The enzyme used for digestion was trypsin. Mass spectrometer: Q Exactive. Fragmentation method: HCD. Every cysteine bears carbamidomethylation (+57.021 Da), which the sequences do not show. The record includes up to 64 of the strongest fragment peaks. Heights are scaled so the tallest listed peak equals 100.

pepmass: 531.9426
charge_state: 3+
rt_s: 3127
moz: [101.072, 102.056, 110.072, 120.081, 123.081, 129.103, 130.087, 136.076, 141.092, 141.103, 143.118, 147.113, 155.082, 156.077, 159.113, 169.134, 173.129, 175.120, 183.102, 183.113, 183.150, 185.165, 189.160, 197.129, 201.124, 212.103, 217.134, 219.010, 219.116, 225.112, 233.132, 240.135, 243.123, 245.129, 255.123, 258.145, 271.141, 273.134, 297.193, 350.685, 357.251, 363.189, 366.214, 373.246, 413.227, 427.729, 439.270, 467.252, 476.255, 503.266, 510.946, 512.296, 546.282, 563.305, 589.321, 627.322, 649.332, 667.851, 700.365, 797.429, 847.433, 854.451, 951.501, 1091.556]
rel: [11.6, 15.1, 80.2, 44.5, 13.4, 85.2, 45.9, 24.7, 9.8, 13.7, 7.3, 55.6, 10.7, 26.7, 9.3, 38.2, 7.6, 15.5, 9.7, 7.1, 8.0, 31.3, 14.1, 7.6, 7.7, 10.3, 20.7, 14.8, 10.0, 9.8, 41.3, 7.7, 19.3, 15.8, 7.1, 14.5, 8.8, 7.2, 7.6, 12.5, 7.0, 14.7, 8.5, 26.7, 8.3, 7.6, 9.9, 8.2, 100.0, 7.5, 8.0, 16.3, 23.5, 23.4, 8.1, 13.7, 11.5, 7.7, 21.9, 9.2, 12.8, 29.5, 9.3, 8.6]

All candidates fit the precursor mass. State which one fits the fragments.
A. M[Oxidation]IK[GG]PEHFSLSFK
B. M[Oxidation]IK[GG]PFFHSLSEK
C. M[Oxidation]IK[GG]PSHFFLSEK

Choice B (M[Oxidation]IK[GG]PFFHSLSEK). Matched fragment ions of the b and y series: 4 for A, 9 for B and 5 for C.

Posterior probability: 0.99
Fragment assignments: y1 (147.113), y3 (363.189), y5 (563.305), y6 (700.365), y6^2+ (350.685), y7 (847.433), y9 (1091.556), y9^2+ (546.282), b3 (503.266), y1-H2O (129.103), y1-NH3 (130.087), y2-H2O (258.145), b2-CH4SO (197.129), b3-CH4SO (439.270), a2 (233.132), imm E (102.056), imm H (110.072), imm F (120.081)